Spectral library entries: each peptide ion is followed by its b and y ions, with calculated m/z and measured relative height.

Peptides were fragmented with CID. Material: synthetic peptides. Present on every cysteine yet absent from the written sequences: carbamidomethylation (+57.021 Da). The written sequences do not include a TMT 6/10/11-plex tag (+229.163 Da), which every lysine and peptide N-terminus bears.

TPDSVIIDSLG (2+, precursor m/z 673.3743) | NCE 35
    617.3505  334 (y6)
    729.3980  667 (b5)
    842.4821  1000 (b6)
    955.5662  667 (b7)

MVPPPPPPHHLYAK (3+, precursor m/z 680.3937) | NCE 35
    361.2107  190 (b1)
    362.2338  30 (y4++)
    376.2757  300 (y1)
    430.7632  100 (y5++)
    447.3128  120 (y2)
    460.2791  610 (b2)
    499.2927  40 (y6++)
    547.8190  20 (y7++)
    557.3318  90 (b3)
    590.3309  160 (b9++)
    596.3455  230 (y8++)
    610.3762  360 (y3)
    644.8718  1000 (y9++)
    654.3846  70 (b4)
    658.8604  930 (b10++)
    693.3982  520 (y10++)
    715.4024  410 (b11++)
    723.4603  340 (y4)
    741.9246  160 (y11++)
    751.4374  30 (b5)
    790.4510  610 (y12++)
    796.9341  170 (b12++)
    832.4526  120 (b13++)
    839.9852  50 (y13++)
    848.4902  50 (b6)
    860.5192  200 (y5)
    945.5429  50 (b7)
    997.5781  50 (y6)
    1094.6309  100 (y7)
    1179.6547  40 (b9)
    1191.6836  100 (y8)
    1288.7363  20 (y9)
    1385.7891  10 (y10)

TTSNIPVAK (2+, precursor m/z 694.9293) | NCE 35
    331.2179  50 (b1)
    376.2757  170 (y1)
    432.2656  30 (b2)
    447.3128  170 (y2)
    519.2976  50 (b3)
    529.8240  10 (y8++)
    546.3813  30 (y3)
    633.3405  370 (b4)
    643.4340  1000 (y4)
    746.4246  570 (b5)
    756.5181  80 (y5)
    843.4774  20 (b6)
    870.5610  50 (y6)
    942.5458  100 (b7)
    957.5930  70 (y7)
    1013.5829  90 (b8)
    1058.6407  110 (y8)

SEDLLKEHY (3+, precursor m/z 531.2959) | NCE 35
    182.0812  20 (y1)
    319.1401  100 (y2)
    403.2239  50 (y4++)
    446.2448  30 (b2)
    448.1827  40 (y3)
    459.7660  50 (y5++)
    516.3080  450 (y6++)
    561.2718  260 (b3)
    572.8525  320 (b6++)
    573.8215  40 (y7++)
    637.3738  1000 (b7++)
    638.3428  170 (y8++)
    674.3558  90 (b4)
    705.9033  120 (b8++)
    787.4399  20 (b5)
    805.4406  30 (y4)

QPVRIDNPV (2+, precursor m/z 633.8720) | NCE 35
    215.1390  30 (y2)
    329.1819  20 (y3)
    355.7292  20 (b4++)
    358.2288  120 (b1)
    469.7847  1000 (b6++)
    526.8062  210 (b7++)
    554.3500  20 (b3)
    575.3325  80 (b8++)
    710.4510  10 (b4)
    909.5153  230 (y8)
    938.5621  40 (b6)
    1052.6050  20 (b7)

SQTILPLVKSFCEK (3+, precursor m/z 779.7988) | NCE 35
    317.2022  150 (b1)
    376.2757  370 (y1)
    445.2608  170 (b2)
    505.3183  120 (y2)
    546.3085  430 (b3)
    628.8573  460 (y6++)
    659.3926  1000 (b4)
    665.3490  310 (y3)
    678.3915  360 (y7++)
    719.9735  950 (b9++)
    734.9335  90 (y8++)
    763.4895  230 (b10++)
    772.4766  460 (b5)
    783.4599  350 (y9++)
    812.4174  310 (y4)
    837.0237  210 (b11++)
    840.0020  950 (y10++)
    869.5294  50 (b6)
    896.5440  390 (y11++)
    899.4494  860 (y5)
    917.0391  100 (b12++)
    947.0678  550 (y12++)
    981.5604  620 (b13++)
    982.6135  270 (b7)
    1011.0971  420 (y13++)
    1081.6819  540 (b8)
    1256.7073  220 (y6)
    1355.7758  80 (y7)
    1438.9397  20 (b9)
    1468.8597  30 (y8)
    1525.9718  20 (b10)
    1565.9126  220 (y9)
    1678.9966  40 (y10)

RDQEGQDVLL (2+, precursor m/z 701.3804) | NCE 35
    245.1860  10 (y2)
    459.2813  20 (y4)
    472.2434  40 (b6++)
    501.2982  60 (b2)
    529.7568  1000 (b7++)
    579.2911  570 (b8++)
    587.3399  20 (y5)
    629.3568  20 (b3)
    635.8331  410 (b9++)
    644.3614  130 (y6)
    758.3994  40 (b4)
    901.4625  20 (y8)
    943.4795  10 (b6)
    1058.5065  20 (b7)
    1157.5748  40 (b8)

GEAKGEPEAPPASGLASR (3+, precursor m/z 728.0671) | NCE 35
    287.1917  10 (b1)
    379.7114  20 (y8++)
    416.2343  60 (b2)
    422.7683  60 (b4++)
    428.2378  160 (y9++)
    451.2790  130 (b5++)
    487.2714  20 (b3)
    503.2936  30 (y5)
    515.8003  1000 (b6++)
    564.3267  80 (b7++)
    576.8040  30 (y12++)
    590.3256  40 (y6)
    628.8480  500 (b8++)
    661.3628  30 (y7)
    664.3665  560 (b9++)
    712.8929  100 (b10++)
    758.4155  130 (y8)
    796.9379  40 (b12++)
    840.4539  20 (b13++)
    844.5293  20 (b4)
    848.4650  40 (y15++)
    855.4683  470 (y9)
    868.9646  70 (b14++)
    883.9836  130 (y16++)
    901.5507  20 (b5)
    925.5067  50 (b15++)
    926.5054  260 (y10)
    948.5048  30 (y17++)
    961.0252  50 (b16++)
    1004.5412  90 (b17++)
    1030.5934  100 (b6)
    1055.5480  20 (y11)
    1152.6007  500 (y12)
    1256.6887  20 (b8)
    1281.6433  10 (y13)
    1327.7258  90 (b9)
    1338.6648  20 (y14)

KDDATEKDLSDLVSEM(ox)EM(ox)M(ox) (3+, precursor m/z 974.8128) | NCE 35
    313.0887  30 (y2)
    351.7312  60 (b2++)
    409.2446  120 (b3++)
    442.1312  10 (y3)
    559.8083  30 (b6++)
    587.4281  30 (b1)
    589.1666  40 (y4)
    702.4550  50 (b2)
    718.2092  30 (y5)
    738.4373  70 (b7++)
    795.9507  270 (b8++)
    805.2413  100 (y6)
    817.4820  110 (b3)
    852.4928  110 (b9++)
    888.5191  20 (b4)
    896.0088  50 (b10++)
    902.9144  20 (y13++)
    904.3097  80 (y7)
    953.5223  1000 (b11++)
    1010.0643  230 (b12++)
    1017.3937  50 (y8)
    1017.9596  20 (y15++)
    1059.5985  880 (b13++)
    1103.1145  100 (b14++)
    1110.9916  10 (y17++)
    1118.6094  20 (b6)
    1132.4207  10 (y9)
    1167.6359  190 (b15++)
    1168.5051  170 (y18++)
    1241.1536  120 (b16++)
    1305.6748  160 (b17++)
    1332.5367  20 (y11)
    1379.1925  20 (b18++)

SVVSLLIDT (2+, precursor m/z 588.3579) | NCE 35
    235.0925  130 (y2)
    317.2022  43 (b1)
    348.1765  109 (y3)
    416.2707  87 (b2)
    461.2606  109 (y4)
    515.3391  217 (b3)
    574.3447  500 (y5)
    602.3711  87 (b4)
    661.3767  65 (y6)
    715.4551  391 (b5)
    760.4451  65 (y7)
    828.5392  1000 (b6)
    941.6233  696 (b7)
    1056.6503  43 (b8)

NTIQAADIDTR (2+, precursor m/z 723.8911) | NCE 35
    276.1666  850 (y2)
    344.2131  50 (b1)
    345.6745  10 (y6++)
    391.1936  10 (y3)
    445.2608  70 (b2)
    504.2776  300 (y4)
    558.3448  90 (b3)
    619.3046  20 (y5)
    686.4034  110 (b4)
    690.3417  30 (y6)
    757.4406  70 (b5)
    761.3788  50 (y7)
    828.4777  80 (b6)
    889.4374  50 (y8)
    943.5046  560 (b7)
    1002.5214  40 (y9)
    1056.5887  70 (b8)
    1103.5691  50 (y10)
    1171.6156  1000 (b9)
    1272.6633  30 (b10)

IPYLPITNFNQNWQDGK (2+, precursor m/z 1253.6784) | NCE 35
    376.2757  10 (y1)
    433.2972  540 (y2)
    440.3070  10 (b2)
    548.3242  140 (y3)
    603.3704  320 (b3)
    676.3827  120 (y4)
    716.4544  610 (b4)
    790.8864  20 (y11++)
    813.5072  40 (b5)
    862.4620  170 (y5)
    895.9548  530 (y13++)
    926.5912  150 (b6)
    952.4968  130 (y14++)
    976.5049  220 (y6)
    1027.6389  70 (b7)
    1082.5549  880 (y16++)
    1104.5636  120 (y7)
    1141.6819  70 (b8)
    1218.6064  250 (y8)
    1288.7502  60 (b9)
    1365.6749  180 (y9)
    1402.7932  60 (b10)
    1479.7178  220 (y10)
    1530.8518  70 (b11)
    1580.7655  300 (y11)
    1644.8947  50 (b12)
    1693.8496  30 (y12)
    1790.9023  1000 (y13)
    1830.9740  30 (b13)
    1903.9863  80 (y14)
    1959.0326  40 (b14)

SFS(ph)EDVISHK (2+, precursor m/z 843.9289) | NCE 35
    317.2022  30 (b1)
    376.2757  300 (y1)
    464.2707  40 (b2)
    513.3347  130 (y2)
    528.7980  20 (y7++)
    600.3667  220 (y3)
    612.2972  20 (y8++)
    631.2690  10 (b3)
    656.2946  130 (b9++)
    685.8314  40 (y9++)
    713.4507  140 (y4)
    760.3116  50 (b4)
    812.5192  1000 (y5)
    875.3386  130 (b5)
    927.5461  70 (y6)
    974.4070  110 (b6)
    1056.5887  120 (y7)
    1087.4910  80 (b7)
    1223.5870  20 (y8)
    1311.5819  60 (b9)
    1370.6555  10 (y9)